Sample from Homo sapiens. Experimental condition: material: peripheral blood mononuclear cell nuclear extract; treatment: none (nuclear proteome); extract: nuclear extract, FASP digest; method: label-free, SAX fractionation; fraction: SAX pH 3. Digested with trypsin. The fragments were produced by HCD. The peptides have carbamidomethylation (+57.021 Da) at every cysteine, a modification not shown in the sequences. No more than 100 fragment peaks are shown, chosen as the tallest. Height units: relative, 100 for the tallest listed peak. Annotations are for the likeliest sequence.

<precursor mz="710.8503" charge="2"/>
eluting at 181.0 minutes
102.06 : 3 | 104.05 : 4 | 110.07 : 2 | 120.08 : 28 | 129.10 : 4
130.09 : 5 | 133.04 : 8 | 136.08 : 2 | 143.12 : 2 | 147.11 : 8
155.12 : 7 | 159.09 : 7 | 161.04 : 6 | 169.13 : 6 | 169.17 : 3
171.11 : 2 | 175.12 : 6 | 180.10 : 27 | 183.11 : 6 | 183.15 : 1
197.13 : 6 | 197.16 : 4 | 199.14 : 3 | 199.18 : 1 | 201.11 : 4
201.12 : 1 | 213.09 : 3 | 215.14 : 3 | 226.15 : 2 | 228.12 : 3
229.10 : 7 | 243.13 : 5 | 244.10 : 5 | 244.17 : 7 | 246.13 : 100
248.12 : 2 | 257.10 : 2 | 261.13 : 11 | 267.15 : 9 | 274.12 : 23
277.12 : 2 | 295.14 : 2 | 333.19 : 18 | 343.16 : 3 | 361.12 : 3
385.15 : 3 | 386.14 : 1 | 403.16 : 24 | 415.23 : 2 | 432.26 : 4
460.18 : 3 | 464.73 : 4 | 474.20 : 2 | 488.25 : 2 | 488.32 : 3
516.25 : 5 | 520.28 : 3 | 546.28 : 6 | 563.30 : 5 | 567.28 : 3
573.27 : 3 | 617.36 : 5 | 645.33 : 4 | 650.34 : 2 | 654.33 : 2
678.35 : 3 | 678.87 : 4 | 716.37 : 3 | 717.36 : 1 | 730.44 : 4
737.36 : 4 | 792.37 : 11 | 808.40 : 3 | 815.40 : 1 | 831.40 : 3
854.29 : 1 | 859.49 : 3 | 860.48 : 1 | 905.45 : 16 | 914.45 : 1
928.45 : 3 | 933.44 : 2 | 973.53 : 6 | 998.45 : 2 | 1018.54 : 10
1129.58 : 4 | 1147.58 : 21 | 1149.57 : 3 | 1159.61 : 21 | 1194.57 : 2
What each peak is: {"147.11": "y1", "333.19": "y2", "432.26": "y3", "563.30": "y4", "792.37": "y6", "905.45": "y7", "1018.54": "y8", "1147.58": "y9", "274.12": "b2", "403.16": "b3", "516.25": "b4", "129.10": "y1-H2O", "130.09": "y1-NH3", "546.28": "y4-NH3", "1129.58": "y9-H2O", "385.15": "b3-H2O", "133.04": "a1", "246.13": "a2", "488.25": "a4", "215.14": "internal IE-CO", "243.13": "internal IE", "343.16": "internal LND", "361.12": "internal NDM", "460.18": "internal NDMV", "474.20": "internal LNDM", "102.06": "Imm-E", "104.05": "Imm-M", "159.09": "Imm-W"}
Matches:
1. CIEILNDMVWK - 99%
Modifications: only the fixed ones; Error: -2.1 ppm; From protein: Mediator of RNA polymerase II transcription subunit 23 (MED23, Q9ULK4); Location: 846-856; Taxon: Homo sapiens; Measured neutral mass: 1419.686 Da; Residues whose order the peaks leave open: C1-I2, N6-D7